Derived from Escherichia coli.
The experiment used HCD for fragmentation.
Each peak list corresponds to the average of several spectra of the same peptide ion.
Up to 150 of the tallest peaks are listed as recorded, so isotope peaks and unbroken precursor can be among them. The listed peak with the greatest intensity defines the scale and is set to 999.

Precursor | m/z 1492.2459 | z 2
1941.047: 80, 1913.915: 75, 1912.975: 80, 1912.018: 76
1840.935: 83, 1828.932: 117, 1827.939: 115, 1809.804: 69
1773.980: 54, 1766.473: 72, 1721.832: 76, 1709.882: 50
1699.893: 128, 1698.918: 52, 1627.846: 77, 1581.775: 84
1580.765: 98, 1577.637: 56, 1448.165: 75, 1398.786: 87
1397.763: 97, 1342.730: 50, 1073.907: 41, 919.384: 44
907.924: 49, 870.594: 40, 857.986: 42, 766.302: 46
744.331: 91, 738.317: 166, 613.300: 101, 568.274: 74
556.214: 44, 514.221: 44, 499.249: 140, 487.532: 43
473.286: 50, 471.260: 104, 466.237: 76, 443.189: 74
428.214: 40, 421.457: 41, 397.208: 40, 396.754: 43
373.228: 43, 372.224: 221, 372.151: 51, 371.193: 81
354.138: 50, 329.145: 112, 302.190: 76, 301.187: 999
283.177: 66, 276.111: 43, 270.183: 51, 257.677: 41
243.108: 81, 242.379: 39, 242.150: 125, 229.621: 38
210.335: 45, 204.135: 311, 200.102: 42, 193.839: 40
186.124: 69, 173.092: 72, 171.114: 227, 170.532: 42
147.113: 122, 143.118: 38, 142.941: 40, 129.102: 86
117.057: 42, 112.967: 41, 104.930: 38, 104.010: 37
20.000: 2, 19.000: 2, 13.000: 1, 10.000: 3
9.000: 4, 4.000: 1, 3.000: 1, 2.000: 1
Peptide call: AVAEGANMPTTIEATELFQQAGVLFAPGK and a sodium ion in place of a proton (+21.982 Da), position not fixed by the fragments, probability 99%
Fragment assignments:
  301.187 y3
  204.135 y2
  171.114 b2
  372.224 y4
  499.249 b6
  242.150 b3
  147.113 y1
  1828.932 y17 isotope
  1827.939 y17
  329.145 internal-AEGA
  471.260 a6
  613.300 b7
  744.331 b8
  129.102 y1-H2O
  243.108 internal-GAN
  371.193 b4
  1941.047 y18
  1627.846 y15
  302.190 y3 isotope
  1721.832 b17
  173.092 internal-AT
  186.124 y2-H2O
  283.177 y3-H2O
  1698.918 y16
  372.151 internal-EGAN
  270.183 internal-GVL
  373.228 y4 isotope
  200.102 internal-QA
  428.214 b5
  143.118 a2